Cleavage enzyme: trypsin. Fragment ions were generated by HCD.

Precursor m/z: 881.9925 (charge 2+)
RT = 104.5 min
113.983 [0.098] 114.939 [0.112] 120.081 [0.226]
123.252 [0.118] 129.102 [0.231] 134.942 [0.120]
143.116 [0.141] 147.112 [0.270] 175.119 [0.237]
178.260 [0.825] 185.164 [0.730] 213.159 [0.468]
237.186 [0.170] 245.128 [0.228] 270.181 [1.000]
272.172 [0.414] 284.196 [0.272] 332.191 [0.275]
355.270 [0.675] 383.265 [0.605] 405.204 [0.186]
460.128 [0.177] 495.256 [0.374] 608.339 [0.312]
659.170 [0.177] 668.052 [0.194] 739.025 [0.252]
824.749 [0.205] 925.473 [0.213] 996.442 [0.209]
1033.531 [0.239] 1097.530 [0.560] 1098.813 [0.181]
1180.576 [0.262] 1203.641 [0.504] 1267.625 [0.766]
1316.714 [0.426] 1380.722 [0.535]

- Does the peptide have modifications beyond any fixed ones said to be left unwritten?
  Yes, it carries oxidation on M10.

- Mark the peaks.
  147.112 → y1 +K
332.191 → y3 +AN
495.256 → y4 +Y
608.339 → y5 +L
925.473 → y8 +M[+15.9949]GL
1097.530 → y10 +GD
1267.625 → y12 +GL
1380.722 → y13 +I
213.159 → b2 +VI
270.181 → b3 +G
383.265 → b4 +I
129.102 → y1-H2O
1033.531 → y10-CH4SO
1203.641 → y12-CH4SO
1316.714 → y13-CH4SO
185.164 → a2
355.270 → a4
284.196 → internal IGI

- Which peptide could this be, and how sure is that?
  VIGIIGLGDM[+15.9949]GLLYANK
P(correct): 0.99

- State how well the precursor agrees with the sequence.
  Error in ppm: +0.3 (calculated m/z 881.9922).

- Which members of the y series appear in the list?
  y1, y3, y4, y5, y8, y10, y12 and y13.

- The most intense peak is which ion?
  m/z 270.181 = b3; the first 3 residues (VIG), charge 1+.